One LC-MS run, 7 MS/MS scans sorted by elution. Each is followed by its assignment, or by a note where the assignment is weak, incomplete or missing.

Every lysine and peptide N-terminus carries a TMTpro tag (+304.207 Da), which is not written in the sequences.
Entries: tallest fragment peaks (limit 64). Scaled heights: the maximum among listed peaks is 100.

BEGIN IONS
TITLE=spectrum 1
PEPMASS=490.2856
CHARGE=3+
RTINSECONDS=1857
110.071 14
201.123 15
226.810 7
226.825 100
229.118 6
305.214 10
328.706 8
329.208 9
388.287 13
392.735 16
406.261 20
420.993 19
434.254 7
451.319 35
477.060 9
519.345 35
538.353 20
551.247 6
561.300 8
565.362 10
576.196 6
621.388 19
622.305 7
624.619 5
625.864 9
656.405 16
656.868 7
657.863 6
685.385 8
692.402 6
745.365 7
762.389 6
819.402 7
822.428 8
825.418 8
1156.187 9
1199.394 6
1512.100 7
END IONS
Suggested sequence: TIHQM[+15.9949]SK
Certainty: 0.99
Formula: C51[13C]14H111N13[15N]4O18S
Fragment ions:
m/z 110.071: immonium H
m/z 305.214: whole tag
m/z 328.706: b3++
m/z 392.735: b4++
m/z 406.261: b1+
m/z 451.319: y1+
m/z 519.345: b2+
m/z 538.353: y2+
m/z 621.388: y3-CH4SO+
m/z 656.405: b3+
m/z 685.385: y3+

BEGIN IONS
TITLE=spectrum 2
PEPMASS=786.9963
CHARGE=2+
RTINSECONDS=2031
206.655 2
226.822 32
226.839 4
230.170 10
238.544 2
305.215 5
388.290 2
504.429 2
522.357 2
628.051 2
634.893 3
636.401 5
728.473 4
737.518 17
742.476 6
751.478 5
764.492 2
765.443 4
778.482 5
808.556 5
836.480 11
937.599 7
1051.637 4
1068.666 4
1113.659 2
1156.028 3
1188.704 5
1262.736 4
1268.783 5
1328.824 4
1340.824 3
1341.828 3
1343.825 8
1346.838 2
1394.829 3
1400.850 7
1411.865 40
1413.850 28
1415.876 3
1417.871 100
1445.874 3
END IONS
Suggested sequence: KAGEGAK
Certainty: 0.60
Competing matches: KAEGGAK (confidence 0.30)
Fragment ions, assuming the first:
m/z 305.215: whole tag
m/z 522.357: y2+
m/z 737.518: b1+
m/z 765.443: y5+
m/z 778.482: parent-NH3++
m/z 808.556: b2+
m/z 836.480: y6+
m/z 1051.637: b5+

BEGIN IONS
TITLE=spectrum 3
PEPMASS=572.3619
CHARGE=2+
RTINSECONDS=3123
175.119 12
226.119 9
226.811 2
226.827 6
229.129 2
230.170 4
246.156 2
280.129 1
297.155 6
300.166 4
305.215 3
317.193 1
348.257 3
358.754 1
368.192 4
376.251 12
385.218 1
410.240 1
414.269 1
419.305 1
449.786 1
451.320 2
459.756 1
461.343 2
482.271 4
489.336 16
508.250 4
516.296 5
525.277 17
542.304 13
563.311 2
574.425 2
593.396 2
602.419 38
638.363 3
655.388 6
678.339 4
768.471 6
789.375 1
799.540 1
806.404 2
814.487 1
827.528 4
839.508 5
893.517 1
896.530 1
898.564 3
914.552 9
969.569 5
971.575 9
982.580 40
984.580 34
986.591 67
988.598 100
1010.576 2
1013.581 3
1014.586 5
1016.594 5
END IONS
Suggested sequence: AILPQAAR
Certainty: 0.99
Formula: C45[13C]7H91N13[15N]2O13
Fragment ions:
m/z 175.119: y1+
m/z 229.129: y2-NH3+
m/z 246.156: y2+
m/z 297.155: internal PQA
m/z 300.166: y3-NH3+
m/z 305.215: whole tag
m/z 317.193: y3+
m/z 348.257: a1+
m/z 368.192: internal PQAA
m/z 376.251: b1+
m/z 410.240: internal LPQA
m/z 461.343: a2+
m/z 489.336: b2+
m/z 525.277: y5-NH3+
m/z 542.304: y5+
m/z 574.425: a3+
m/z 602.419: b3+
m/z 638.363: y6-NH3+
m/z 655.388: y6+
m/z 768.471: y7+
m/z 799.540: a5+
m/z 827.528: b5+
m/z 898.564: b6+

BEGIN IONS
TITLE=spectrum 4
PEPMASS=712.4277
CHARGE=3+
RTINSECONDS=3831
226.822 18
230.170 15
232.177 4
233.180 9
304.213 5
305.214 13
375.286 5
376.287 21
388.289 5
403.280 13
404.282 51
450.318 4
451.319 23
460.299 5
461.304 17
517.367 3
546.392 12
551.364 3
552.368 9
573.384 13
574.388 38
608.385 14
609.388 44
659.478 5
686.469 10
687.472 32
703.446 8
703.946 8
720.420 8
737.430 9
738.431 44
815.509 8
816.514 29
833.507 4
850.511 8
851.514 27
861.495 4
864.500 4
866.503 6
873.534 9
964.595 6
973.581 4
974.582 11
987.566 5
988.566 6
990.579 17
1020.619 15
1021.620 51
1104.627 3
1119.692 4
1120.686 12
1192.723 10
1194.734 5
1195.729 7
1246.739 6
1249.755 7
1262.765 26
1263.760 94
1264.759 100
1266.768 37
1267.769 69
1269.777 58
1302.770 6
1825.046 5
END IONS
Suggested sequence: VLASGTPQELVEKR
Certainty: 0.90
Formula: C82[13C]14H165N21[15N]4O28
Fragment ions:
m/z 304.213: y2++
m/z 305.214: whole tag
m/z 376.287: a1+
m/z 404.282: b1+
m/z 517.367: b2+
m/z 833.507: b6+
m/z 866.503: y13++
m/z 1302.770: y8+
Likely also present: VGLIEGTK/2 at m/z 712.95, with y1+ 451.319, b2+ 461.304, y2+ 552.368, b3+ 574.388, y3+ 609.388, b4+ 687.472, y4+ 738.431, b5+ 816.514, y5+ 851.514, b6+ 873.534, y6+ 964.595, b7+ 974.582, y7+ 1021.620

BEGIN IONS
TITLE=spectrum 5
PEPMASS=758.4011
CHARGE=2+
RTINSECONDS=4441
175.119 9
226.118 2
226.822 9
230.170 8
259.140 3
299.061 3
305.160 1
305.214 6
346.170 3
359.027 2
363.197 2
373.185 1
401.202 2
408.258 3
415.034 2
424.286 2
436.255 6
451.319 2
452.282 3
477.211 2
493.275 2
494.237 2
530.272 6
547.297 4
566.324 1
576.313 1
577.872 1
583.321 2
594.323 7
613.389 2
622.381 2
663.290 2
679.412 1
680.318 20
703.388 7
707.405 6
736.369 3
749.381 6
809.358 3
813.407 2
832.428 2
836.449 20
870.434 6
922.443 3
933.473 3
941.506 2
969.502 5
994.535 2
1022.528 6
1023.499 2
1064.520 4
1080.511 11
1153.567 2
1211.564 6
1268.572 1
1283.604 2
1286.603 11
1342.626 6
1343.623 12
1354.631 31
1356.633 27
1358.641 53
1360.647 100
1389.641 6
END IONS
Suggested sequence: FMTEGVPQFR
Certainty: 0.90
Formula: C63[13C]7H107N15[15N]2O18S
Fragment ions:
m/z 175.119: y1+
m/z 305.160: y2-NH3+
m/z 305.214: whole tag
m/z 424.286: a1+
m/z 452.282: b1+
m/z 530.272: y4-NH3+
m/z 547.297: y4+
m/z 583.321: b2+
m/z 703.388: y6+
m/z 813.407: b4+
m/z 832.428: y7+
m/z 870.434: b5+
m/z 933.473: y8+
m/z 941.506: a6+
m/z 969.502: b6+
m/z 1064.520: y9+
Likely also present: MGTIEWMSTR/2 at m/z 758.38, with y3+ 363.197, b2+ 493.275, y4+ 494.237, b3+ 594.323, y5+ 680.318, b4+ 707.405, y6+ 809.358, b5+ 836.449, y7+ 922.443, b6+ 1022.528, y9+ 1080.511, b7+ 1153.567

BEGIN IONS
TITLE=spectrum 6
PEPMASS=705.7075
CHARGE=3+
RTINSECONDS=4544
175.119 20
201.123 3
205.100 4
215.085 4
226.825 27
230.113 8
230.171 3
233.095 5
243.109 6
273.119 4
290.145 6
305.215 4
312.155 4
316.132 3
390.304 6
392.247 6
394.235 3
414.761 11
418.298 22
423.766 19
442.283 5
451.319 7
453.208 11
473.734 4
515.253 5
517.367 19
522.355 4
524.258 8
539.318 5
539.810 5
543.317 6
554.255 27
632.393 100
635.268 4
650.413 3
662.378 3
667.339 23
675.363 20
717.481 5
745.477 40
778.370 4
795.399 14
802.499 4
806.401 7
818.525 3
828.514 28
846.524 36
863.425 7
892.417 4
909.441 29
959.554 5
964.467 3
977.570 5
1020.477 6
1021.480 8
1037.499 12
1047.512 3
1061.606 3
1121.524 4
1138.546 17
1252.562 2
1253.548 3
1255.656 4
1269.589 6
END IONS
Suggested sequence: LVDITMTQNQITYDR
Certainty: 0.99
Formula: C85[13C]7H152N22[15N]2O30S
Fragment ions:
m/z 175.119: y1+
m/z 205.100: internal TM-CO
m/z 215.085: internal TM-H2O
m/z 230.113: internal TQ
m/z 233.095: internal TM
m/z 243.109: internal QN
m/z 273.119: y2-NH3+
m/z 290.145: y2+
m/z 305.215: whole tag
m/z 390.304: a1+
m/z 418.298: b1+
m/z 453.208: y3+
m/z 517.367: b2+
m/z 554.255: y4+
m/z 632.393: b3+
m/z 667.339: y5+
m/z 717.481: a4+
m/z 745.477: b4+
m/z 778.370: y6-NH3+
m/z 795.399: y6+
m/z 818.525: a5+
m/z 828.514: b5-H2O+
m/z 846.524: b5+
m/z 892.417: y7-NH3+
m/z 909.441: y7+
m/z 959.554: b6-H2O+
m/z 977.570: b6+
m/z 1020.477: y8-NH3+
m/z 1021.480: y8-NH3+ isotope
m/z 1037.499: y8+
m/z 1121.524: y9-NH3+
m/z 1138.546: y9+
m/z 1252.562: y10-NH3+
m/z 1269.589: y10+

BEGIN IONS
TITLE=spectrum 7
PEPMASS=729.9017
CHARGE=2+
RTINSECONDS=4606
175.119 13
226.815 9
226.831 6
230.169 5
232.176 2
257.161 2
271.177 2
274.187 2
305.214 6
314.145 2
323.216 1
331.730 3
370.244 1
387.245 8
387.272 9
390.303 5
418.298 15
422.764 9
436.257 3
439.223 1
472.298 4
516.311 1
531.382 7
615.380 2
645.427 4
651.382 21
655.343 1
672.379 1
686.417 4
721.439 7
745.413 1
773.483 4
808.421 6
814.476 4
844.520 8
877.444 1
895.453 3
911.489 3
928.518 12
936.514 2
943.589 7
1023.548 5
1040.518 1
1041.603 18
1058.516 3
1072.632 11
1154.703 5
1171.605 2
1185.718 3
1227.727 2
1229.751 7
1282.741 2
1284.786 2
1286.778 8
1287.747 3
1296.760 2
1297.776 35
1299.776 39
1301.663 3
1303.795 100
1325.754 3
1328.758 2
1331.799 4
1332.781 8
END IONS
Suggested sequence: MSGIDSYLLR
Certainty: 0.90
Formula: C58[13C]7H108N14[15N]2O19S
Fragment ions:
m/z 175.119: y1+
m/z 271.177: y2-NH3+
m/z 305.214: whole tag
m/z 436.257: b1+
m/z 651.382: y5+
m/z 808.421: b5+
m/z 877.444: b6-H2O+
m/z 895.453: b6+
m/z 936.514: y8+
m/z 1023.548: y9+
m/z 1040.518: b7-H2O+
m/z 1058.516: b7+
m/z 1171.605: b8+
Likely also present: LINQAVEIVR/2 at m/z 729.95, with y2+ 274.187, y3+ 387.272, y4+ 516.311, b2+ 531.382, y5+ 615.380, b3+ 645.427, y6+ 686.417, b4+ 773.483, y7+ 814.476, b5+ 844.520, y8+ 928.518, b6+ 943.589, y9+ 1041.603, b7+ 1072.632, b8+ 1185.718, b9+ 1284.786

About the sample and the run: The protein sample was treated with trypsin for digestion. Source instrument: Orbitrap Fusion Lumos.